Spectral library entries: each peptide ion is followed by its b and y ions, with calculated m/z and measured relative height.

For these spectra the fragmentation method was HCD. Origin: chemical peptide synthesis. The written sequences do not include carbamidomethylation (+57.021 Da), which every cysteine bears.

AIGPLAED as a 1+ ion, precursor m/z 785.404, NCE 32
[601.283,100] = y6; [544.261,60] = y5; [339.203,51] = b4; [523.324,39] = b6; [452.287,30] = b5; [652.366,22] = b7; [334.124,17] = y3; [242.150,10] = b3; [185.128,7] = b2

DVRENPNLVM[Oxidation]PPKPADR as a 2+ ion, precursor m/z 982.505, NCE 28
[924.991,100] = y16++; [175.119,36] = y1; [780.436,9] = y7; [1789.890,9] = b16

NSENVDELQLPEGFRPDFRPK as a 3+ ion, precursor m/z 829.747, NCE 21
[972.502,100] = y16++; [673.354,73] = y11++; [1079.058,43] = y18++; [793.926,42] = y13++; [729.896,40] = y12++; [544.236,33] = b5; [850.468,31] = y14++; [1022.037,25] = y17++; [914.989,24] = y15++; [202.082,23] = b2
[1143.579,23] = y19++; [331.125,16] = b3; [445.168,14] = b4; [547.335,14] = y4; [1142.532,10] = b10; [659.263,7] = b6; [1029.448,7] = b9; [560.307,6] = y9++; [788.306,6] = b7; [901.390,6] = b8
[970.953,6] = b17++; [1187.095,2] = y20++; [458.262,1] = y7++; [624.828,1] = y10++; [759.415,1] = y6

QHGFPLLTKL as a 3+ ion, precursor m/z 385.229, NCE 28
[470.215,100] = b4; [474.329,68] = y4; [260.197,56] = y2; [361.245,45] = y3; [132.102,26] = y1; [567.267,22] = b5; [284.137,17] = b5++; [587.413,15] = y5; [323.146,14] = b3; [680.352,12] = b6
[266.125,9] = b2; [342.736,9] = y6++; [237.668,3] = y4++; [684.465,3] = y6

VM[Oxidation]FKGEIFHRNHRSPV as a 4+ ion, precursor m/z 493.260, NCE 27
[575.305,100] = y9++; [624.321,100] = y15+++; [724.879,31] = y12++; [501.771,25] = y8++; [526.287,11] = y13+++; [631.847,11] = y10++; [383.872,8] = y9+++; [421.567,8] = y10+++; [708.339,8] = b6; [247.111,6] = b2
[483.588,6] = y12+++; [788.926,6] = y13++; [618.318,3] = b15+++; [821.423,3] = b7